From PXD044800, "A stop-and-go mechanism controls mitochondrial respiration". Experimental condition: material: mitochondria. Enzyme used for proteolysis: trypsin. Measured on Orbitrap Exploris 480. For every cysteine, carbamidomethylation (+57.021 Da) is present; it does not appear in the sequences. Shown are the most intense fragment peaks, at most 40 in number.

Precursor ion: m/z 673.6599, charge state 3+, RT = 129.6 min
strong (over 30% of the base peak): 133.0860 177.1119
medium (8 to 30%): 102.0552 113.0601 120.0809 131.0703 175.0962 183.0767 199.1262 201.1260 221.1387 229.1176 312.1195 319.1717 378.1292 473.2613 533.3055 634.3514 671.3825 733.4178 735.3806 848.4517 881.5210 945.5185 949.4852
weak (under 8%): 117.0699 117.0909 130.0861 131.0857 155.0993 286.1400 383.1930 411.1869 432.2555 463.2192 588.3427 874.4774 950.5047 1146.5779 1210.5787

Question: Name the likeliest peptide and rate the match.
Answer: (-17.03)-QAEVGDILNM(+15.99)TDVTTLGSR (prob. 99%)

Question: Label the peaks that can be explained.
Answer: E immonium = 102.0552; b2 = 183.0767; int. EVG = 286.1400; b3 = 312.1195; y3 = 319.1717; a4 = 383.1930; b4 = 411.1869; y4 = 432.2555; y5 = 533.3055; y6 = 634.3514; y7 = 733.4178; y8 = 848.4517; y9 = 949.4852; y11-64 = 1146.5779; y11 = 1210.5787